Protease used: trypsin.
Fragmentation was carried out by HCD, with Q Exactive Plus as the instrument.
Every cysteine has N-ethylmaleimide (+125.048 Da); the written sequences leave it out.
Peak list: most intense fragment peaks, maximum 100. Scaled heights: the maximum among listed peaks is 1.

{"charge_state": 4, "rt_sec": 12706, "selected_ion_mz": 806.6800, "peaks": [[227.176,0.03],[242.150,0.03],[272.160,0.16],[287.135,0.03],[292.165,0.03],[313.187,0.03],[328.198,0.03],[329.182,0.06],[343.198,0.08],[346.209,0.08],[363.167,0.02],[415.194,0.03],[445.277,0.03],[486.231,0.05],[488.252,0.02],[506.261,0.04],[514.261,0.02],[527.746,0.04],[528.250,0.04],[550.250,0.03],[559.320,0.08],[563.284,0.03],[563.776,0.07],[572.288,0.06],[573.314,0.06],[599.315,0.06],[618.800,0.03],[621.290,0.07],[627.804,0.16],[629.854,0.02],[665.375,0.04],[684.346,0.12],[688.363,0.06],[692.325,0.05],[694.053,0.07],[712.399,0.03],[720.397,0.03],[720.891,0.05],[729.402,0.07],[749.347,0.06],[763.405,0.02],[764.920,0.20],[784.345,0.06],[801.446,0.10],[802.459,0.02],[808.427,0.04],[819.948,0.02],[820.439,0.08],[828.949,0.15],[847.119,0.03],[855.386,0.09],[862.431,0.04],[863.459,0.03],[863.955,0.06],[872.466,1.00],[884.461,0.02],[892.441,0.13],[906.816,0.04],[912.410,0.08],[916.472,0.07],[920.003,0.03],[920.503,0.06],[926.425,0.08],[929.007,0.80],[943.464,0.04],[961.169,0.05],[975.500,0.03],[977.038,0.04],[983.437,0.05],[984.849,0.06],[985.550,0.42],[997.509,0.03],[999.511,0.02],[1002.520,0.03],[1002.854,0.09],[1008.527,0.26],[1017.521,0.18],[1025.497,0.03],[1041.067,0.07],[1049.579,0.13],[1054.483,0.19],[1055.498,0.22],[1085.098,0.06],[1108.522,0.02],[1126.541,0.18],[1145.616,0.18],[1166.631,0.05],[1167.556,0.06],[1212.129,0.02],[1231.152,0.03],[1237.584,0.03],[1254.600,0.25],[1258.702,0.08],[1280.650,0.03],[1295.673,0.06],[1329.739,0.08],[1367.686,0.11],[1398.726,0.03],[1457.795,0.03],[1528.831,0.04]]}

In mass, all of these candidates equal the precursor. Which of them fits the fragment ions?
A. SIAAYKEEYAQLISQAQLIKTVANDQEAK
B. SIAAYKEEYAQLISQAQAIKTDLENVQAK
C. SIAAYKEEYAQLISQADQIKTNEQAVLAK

B, peptide SIAAYKEEYAQLISQAQAIKTDLENVQAK. Matches among the b and y ions: 33 for A, 46 for B and 31 for C.

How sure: almost certain
Fragment annotation: 227.176 is LI internal, 242.150 is QL internal, 272.160 is b(3), 287.135 is SQA internal, 292.165 is YK internal, 313.187 is AQL internal, 328.198 is y(3)-H2O, 329.182 is y(3)-NH3, 343.198 is b(4), 346.209 is y(3), 363.167 is YAQ internal, 415.194 is SQAQ internal, 445.277 is y(4), 488.252 is b(5)-H2O, 506.261 is b(5), 528.250 is b(9)^2, 550.250 is YKEE internal, 559.320 is y(5), 563.776 is b(10)^2, 573.314 is y(10)^2, 618.800 is b(11)-H2O^2, 627.804 is b(11)^2, 629.854 is y(11)^2, 665.375 is y(12)^2, 684.346 is b(12)^2, 688.363 is y(6), 720.397 is y(13)-H2O^2, 720.891 is y(13)-NH3^2, 729.402 is y(13)^2, 763.405 is b(7), 764.920 is y(14)^2, 801.446 is y(7), 808.427 is b(22)^3, 819.948 is y(15)-H2O^2, 820.439 is y(15)-NH3^2, 828.949 is y(15)^2, 863.459 is y(16)-H2O^2, 863.955 is y(16)-NH3^2, 872.466 is y(16)^2, 892.441 is b(8), 906.816 is y(24)^3, 916.472 is y(8), 920.003 is y(17)-H2O^2, 920.503 is y(17)-NH3^2, 929.007 is y(17)^2, 961.169 is y(25)^3, 977.038 is y(18)-NH3^2, 984.849 is y(26)^3, 985.550 is y(18)^2, 999.511 is y(9)-H2O, 1002.854 is b(27)^3, 1008.527 is y(27)^3, 1017.521 is y(9), 1041.067 is y(19)-NH3^2, 1049.579 is y(19)^2, 1055.498 is b(9), 1085.098 is y(20)^2, 1108.522 is b(10)-H2O, 1126.541 is b(10), 1145.616 is y(10), 1166.631 is y(21)^2, 1212.129 is b(22)^2, 1231.152 is y(22)^2, 1237.584 is b(11)-NH3, 1254.600 is b(11), 1258.702 is y(11), 1295.673 is y(23)^2, 1329.739 is y(12), 1367.686 is b(12), 1457.795 is y(13), 1528.831 is y(14)